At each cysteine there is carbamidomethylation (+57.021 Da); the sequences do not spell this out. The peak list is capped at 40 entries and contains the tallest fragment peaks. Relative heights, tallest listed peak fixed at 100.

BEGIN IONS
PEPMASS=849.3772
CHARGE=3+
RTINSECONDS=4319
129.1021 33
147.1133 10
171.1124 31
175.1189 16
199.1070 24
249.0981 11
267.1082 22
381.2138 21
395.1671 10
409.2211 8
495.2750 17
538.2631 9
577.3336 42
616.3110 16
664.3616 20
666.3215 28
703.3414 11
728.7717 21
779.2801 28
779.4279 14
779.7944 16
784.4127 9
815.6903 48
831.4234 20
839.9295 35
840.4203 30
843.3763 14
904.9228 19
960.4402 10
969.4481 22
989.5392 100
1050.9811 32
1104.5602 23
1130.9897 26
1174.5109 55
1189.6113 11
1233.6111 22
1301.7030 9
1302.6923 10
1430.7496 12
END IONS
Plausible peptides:
- TPSCYEEGCTKEDPLLQESFR (confident, 99%)
Molecular formula: C107H164N28O40S2
Precursor mass error: -0.1 ppm
Matched intensity: 55%
Cleavages seen: 13 of 20
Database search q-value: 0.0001
Observed mass: 2545.110 Da
Peak identities: y1 at 175.1189; y3 at 409.2211; y4 at 538.2631; y5 at 666.3215; y8 at 989.5392; y8^2 at 495.2750; y9 at 1104.5602; y10 at 1233.6111; y15^2 at 904.9228; y16^2 at 969.4481; y17^2 at 1050.9811; y18^2 at 1130.9897; y19^2 at 1174.5109; y20^3 at 815.6903; b2 at 199.1070; y16-H2O^2 at 960.4402; a2 at 171.1124; parent-H2O^3 at 843.3763

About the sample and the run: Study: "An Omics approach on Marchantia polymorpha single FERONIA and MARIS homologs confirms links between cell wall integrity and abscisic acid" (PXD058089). In terms of species, the sample is from Marchantia polymorpha. Sample conditions: run type: fraction series; material: thallus with rhizoids; pooled conditions: Tak-1, Tak-2, Mpfer-1, Mpmri-1; extract: strong cation exchange fractionation; fraction: SCX fraction 7. Protein digestion was performed with trypsin. The spectra come from Q Exactive Plus, and fragmentation was by HCD.